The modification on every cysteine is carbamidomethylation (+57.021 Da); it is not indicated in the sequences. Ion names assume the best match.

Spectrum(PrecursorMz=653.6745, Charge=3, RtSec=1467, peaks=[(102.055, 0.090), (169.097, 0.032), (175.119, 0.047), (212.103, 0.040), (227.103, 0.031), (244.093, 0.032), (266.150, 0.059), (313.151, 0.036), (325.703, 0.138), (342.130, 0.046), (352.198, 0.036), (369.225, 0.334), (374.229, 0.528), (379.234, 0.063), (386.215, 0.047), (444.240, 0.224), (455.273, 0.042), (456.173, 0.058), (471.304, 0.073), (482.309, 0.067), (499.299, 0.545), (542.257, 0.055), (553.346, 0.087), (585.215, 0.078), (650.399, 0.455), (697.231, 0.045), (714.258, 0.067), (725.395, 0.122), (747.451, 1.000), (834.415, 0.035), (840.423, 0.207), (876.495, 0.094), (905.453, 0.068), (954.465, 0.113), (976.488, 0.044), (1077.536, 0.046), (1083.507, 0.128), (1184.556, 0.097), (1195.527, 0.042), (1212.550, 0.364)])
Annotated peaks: 175.119 y1 | 369.225 y3 | 482.309 y4 | 553.346 y5 | 650.399 y6 | 325.703 y6²⁺ | 747.451 y7 | 374.229 y7²⁺ | 876.495 y8 | 386.215 b3 | 499.299 b4 | 725.395 b6 | 840.423 b7 | 954.465 b8 | 1083.507 b9 | 542.257 b9²⁺ | 1212.550 b10 | 352.198 y3-NH3 | 1195.527 b10-NH3 | 471.304 a4 | 1184.556 a10 | 169.097 internal PA | 227.103 internal PE | 244.093 internal NE | 266.150 internal PPA | 342.130 internal PED | 379.234 internal PPAL | 456.173 internal PEDN | 585.215 internal PEDNE | 714.258 internal PEDNEE | 102.055 E immonium
Possible peptides: {"RQTLPEDNEEPPALPPR": "firm, 99%"}
Molecular formula: C84H135N25O29
Matched intensity: 90%
Cleavages seen: 12 of 16
Protein match: Hematopoietic lineage cell-specific protein (HCLS1, P14317)
Location: 331-347
Neutral mass: 1958.002 Da
Stretches of unproven order: R1-T3, P5-E6

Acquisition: Biological source: Homo sapiens. Recorded for this sample: clinical group: histologically normal; time: adult; material: CD4+ T cells; extract: basic reversed-phase peptide fractionation; method: basic reversed-phase fractionation, LTQ Orbitrap Velos; fraction: 12. MS/MS fragmentation: HCD.